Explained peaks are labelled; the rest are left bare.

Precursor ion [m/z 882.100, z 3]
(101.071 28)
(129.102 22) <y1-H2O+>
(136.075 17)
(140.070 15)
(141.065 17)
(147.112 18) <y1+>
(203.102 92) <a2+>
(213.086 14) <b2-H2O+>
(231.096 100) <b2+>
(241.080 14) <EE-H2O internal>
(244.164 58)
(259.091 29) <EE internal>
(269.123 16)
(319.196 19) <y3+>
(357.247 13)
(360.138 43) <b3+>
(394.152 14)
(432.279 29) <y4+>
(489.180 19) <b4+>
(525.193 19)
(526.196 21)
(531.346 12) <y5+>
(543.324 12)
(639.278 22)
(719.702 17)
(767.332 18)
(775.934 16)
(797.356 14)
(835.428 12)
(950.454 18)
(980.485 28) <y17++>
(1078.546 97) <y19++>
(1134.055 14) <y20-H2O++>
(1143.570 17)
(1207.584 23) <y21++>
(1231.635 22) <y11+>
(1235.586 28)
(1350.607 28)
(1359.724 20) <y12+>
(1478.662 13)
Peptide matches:
* TEEEPVNEDEIKEEDDVLVLTAK	90%
Mods: none | Bond coverage: 10 of 22 | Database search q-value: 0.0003 | Source protein: Protein disulfide-isomerase (LOC116301764, A0A6P8IJX6) | Residues: 46-68 | Residues the ladder does not order: T1-E2, P5-V6, N7-I11, E13-L18, T21-A22

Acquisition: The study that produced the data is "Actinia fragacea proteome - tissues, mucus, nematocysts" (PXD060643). Sample origin: Actinia fragacea. Conditions of this sample: extract: SDT buffer protein extract, trypsin digest. Proteolytic enzyme: trypsin. The spectra were recorded on Q Exactive HF.